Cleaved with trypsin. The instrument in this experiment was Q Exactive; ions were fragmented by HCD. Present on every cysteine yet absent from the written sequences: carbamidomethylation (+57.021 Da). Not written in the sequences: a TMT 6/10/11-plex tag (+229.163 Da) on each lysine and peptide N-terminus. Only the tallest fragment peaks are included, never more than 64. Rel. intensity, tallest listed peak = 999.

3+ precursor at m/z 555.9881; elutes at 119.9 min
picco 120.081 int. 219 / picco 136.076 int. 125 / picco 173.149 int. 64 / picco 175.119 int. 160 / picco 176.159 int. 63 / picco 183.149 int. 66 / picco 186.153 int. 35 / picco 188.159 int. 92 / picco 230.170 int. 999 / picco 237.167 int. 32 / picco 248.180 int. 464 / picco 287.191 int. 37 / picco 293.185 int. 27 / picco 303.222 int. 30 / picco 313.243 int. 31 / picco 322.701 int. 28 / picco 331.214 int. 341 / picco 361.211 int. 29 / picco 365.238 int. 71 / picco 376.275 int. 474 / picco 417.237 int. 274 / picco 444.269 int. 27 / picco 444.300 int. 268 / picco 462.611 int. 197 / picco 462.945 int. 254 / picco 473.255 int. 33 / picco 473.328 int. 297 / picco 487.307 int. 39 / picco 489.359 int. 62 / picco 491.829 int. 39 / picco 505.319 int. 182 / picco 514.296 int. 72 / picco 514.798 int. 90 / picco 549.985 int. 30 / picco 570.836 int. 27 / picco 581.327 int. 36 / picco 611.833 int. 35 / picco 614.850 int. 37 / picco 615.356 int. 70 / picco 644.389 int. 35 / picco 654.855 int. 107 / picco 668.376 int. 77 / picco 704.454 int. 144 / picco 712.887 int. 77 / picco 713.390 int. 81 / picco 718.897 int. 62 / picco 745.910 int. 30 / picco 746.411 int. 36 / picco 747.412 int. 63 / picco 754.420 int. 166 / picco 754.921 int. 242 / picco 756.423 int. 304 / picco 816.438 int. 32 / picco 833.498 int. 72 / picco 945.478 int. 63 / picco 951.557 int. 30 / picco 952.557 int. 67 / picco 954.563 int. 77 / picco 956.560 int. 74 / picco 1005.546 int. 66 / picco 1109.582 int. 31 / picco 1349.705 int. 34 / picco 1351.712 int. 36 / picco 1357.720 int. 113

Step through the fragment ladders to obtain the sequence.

The precursor's neutral mass is 1664.942 Da, given m/z 555.9881 and charge 3+.

The y series goes from the C-terminus, and its starting value is water plus a proton (19.018):
y1 376.275: +357.257 = K(+229.16)
y2 505.319: +129.044 = E
y 1109.582: +604.263 = a gap, left open
What remains between the final y ion and the whole peptide (MH+)? 556.37 = a gap, left open

b series, N-terminal end first, starting from the mass of a proton (1.007):
b1 331.214: +330.207 = T with the terminal +229.16
b2 444.300: +113.086 = L/I
b4 704.454: +260.154 = perhaps F + L/I (order unknown)
b5 833.498: +129.044 = E
b7 1005.546: +172.048 = perhaps D + G (order unknown)
Step from the last b ion to MH+ less water: 642.39 = a gap, left open

From b 444.300, y 1109.582 and the neutral mass: 113.08 = L/I
From b 704.454, y 1109.582 and the neutral mass: 147.08 = F
From b 1005.546, y 505.319 and the neutral mass: 156.09 = R

Together the steps give TLLFE<172.048>REK, with each open stretch written as its mass. Mass does not tell L from I, so L stands for either.

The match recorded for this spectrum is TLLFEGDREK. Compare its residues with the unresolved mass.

GD accounts for the 172.048 gap (calc. 172.048).
Calculated mass 1664.950 Da; observed 1664.942 Da.

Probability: 0.99
Peak identities: {"y1": 376.275, "y2": 505.319, "y5^2": 417.237, "y7": 1109.582, "y8^2": 611.833, "y9^2": 668.376, "b1": 331.214, "b2": 444.300, "b4": 704.454, "b5": 833.498, "b7": 1005.546, "b8^2": 581.327, "y2-H2O": 487.307, "y3-NH3": 644.389, "y3-NH3^2": 322.701, "y5-NH3": 816.438, "y6-NH3": 945.478, "a1": 303.222, "prec-H2O^3": 549.985, "immonium F": 120.081, "tag ion": 230.170}